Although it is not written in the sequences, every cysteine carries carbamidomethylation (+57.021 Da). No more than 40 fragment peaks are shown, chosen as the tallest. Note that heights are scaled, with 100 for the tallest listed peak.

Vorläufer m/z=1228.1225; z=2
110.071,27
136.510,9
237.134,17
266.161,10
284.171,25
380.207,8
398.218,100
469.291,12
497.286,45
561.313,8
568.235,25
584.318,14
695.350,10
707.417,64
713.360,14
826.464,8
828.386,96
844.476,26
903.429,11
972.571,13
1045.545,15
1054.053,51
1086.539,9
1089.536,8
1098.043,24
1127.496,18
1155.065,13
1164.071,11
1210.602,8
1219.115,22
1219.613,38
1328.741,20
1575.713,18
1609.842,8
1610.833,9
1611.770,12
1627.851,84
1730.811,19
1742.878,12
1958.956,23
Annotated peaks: 110.07 = imm H; 237.13 = HV internal; 266.16 = y(2)-H2O; 284.17 = y(2); 380.21 = b(3)-H2O; 398.22 = b(3); 469.29 = a(4); 497.29 = b(4); 561.31 = PNLVH internal; 584.32 = b(5); 695.35 = b(6)-H2O; 707.42 = y(6); 713.36 = b(6); 828.39 = b(7); 844.48 = y(7); 972.57 = y(8); 1086.54 = b(19) 2+; 1089.54 = y(19)-NH3 2+; 1098.04 = y(19) 2+; 1127.50 = b(10); 1155.07 = b(20) 2+; 1219.12 = p-H2O 2+; 1219.61 = p-NH3 2+; 1328.74 = y(11); 1609.84 = y(14)-H2O; 1610.83 = y(14)-NH3; 1611.77 = b(14); 1627.85 = y(14); 1730.81 = b(15)-H2O; 1742.88 = y(15); 1958.96 = y(17)
Leading candidate: LFHVSEDPSDLNEKHPNLVHK
Certainty: near certain
PTMs: none | Elemental formula: C109H167N31O34 | Error: +0.5 ppm | Share of listed intensity explained: 84% | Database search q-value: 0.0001 | Order not shown by the fragments: L1-F2, P8-D10, L11-E13, P16-V19

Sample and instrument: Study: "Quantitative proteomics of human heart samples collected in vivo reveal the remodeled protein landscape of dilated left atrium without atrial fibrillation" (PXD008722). Origin (species): Homo sapiens. Experimental condition: material: right atrium biopsy; clinical group: mitral valve regurgitation; fraction: 2. Protease for the digest: trypsin. The measurements used Q Exactive as the mass spectrometer and HCD for fragmentation.